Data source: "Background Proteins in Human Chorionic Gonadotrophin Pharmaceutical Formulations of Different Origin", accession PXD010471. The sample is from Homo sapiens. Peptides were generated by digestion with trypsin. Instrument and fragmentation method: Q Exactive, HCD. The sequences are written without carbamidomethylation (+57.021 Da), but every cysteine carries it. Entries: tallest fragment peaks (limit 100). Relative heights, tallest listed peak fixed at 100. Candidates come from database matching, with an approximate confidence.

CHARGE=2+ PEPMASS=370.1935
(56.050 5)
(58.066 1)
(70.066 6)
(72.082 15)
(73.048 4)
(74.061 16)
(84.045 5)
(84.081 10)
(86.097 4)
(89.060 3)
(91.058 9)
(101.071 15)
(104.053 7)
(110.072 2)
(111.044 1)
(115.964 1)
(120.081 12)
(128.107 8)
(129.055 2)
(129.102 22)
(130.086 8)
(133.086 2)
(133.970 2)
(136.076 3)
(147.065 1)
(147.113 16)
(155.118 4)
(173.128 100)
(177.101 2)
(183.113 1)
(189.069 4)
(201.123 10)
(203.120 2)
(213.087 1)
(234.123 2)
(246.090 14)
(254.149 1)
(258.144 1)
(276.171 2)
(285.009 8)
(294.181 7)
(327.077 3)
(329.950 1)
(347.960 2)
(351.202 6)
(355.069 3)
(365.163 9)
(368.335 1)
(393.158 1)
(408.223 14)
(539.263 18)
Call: TVMGGFK
Match confidence: firm, 99%
Also possible: n/a
Chemical formula: C33H54N8O9S | Error: -1.3 ppm | Share of listed intensity explained: 71% | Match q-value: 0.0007 | From protein: Glycoprotein hormones alpha chain (CGA, P01215) | Taxon: Homo sapiens | Observed mass: 738.372 Da | Cleavage: one end was not made by the enzyme
Peak identities: 72.08 immonium V | 74.06 a1 | 84.08 immonium K-NH3 | 104.05 immonium M | 120.08 immonium F | 129.10 y1-H2O | 130.09 y1-NH3 | 147.11 y1 | 173.13 a2 | 183.11 b2-H2O | 189.07 int. MG | 201.12 b2 | 246.09 int. MGG | 276.17 y2-H2O | 294.18 y2 | 351.20 y3 | 393.16 int. MGGF | 408.22 y4 | 539.26 y5